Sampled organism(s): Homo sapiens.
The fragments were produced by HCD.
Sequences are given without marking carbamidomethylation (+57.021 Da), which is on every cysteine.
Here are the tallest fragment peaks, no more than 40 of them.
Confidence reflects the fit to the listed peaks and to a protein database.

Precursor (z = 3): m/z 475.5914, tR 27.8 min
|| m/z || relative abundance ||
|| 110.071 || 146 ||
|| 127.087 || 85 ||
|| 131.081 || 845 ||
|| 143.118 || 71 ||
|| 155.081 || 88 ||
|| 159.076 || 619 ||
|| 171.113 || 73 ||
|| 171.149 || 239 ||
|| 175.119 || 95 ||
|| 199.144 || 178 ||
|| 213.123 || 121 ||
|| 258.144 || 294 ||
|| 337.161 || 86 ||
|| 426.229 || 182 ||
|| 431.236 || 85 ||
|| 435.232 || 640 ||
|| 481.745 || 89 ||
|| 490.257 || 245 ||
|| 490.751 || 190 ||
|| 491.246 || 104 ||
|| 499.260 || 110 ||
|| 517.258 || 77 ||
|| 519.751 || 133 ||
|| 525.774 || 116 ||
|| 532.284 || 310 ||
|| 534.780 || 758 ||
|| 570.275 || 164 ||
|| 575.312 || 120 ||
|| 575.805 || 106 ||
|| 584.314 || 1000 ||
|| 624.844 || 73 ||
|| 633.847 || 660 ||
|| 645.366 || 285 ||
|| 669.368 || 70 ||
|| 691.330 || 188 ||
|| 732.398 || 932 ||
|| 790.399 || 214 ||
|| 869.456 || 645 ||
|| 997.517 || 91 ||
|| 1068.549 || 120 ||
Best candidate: SAVVAQHSLTQQR
Conf.: 0.99
Chemical formula: C59H101N21O20
Calculated mass: 1423.7532 Da
Mass error: -0.6 ppm
Intensity explained: 88%
Backbone bonds with an ion: 11 of 12
Source protein: E3 ubiquitin-protein ligase RNF146 (RNF146, Q9NTX7)
Measured neutral mass: 1423.752 Da
Stretches of unproven order: none
Annotation: imm H = 110.071 | a2 = 131.081 | int(AV-CO) = 143.118 | b2 = 159.076 | int(AV) = 171.113 | int(VV-CO) = 171.149 | y1 = 175.119 | int(VV) = 199.144 | b3 = 258.144 | int(AQH) = 337.161 | y7-H2O++ = 426.229 | y3 = 431.236 | y7++ = 435.232 | y8-H2O++ = 490.257 | y8-NH3++ = 490.751 | y8++ = 499.260 | y9-H2O++ = 525.774 | y4 = 532.284 | y9++ = 534.780 | y10-H2O++ = 575.312 | y10-NH3++ = 575.805 | y10++ = 584.314 | y11-H2O++ = 624.844 | y11++ = 633.847 | y5 = 645.366 | y12++ = 669.368 | y6 = 732.398 | y7 = 869.456 | y8 = 997.517 | y9 = 1068.549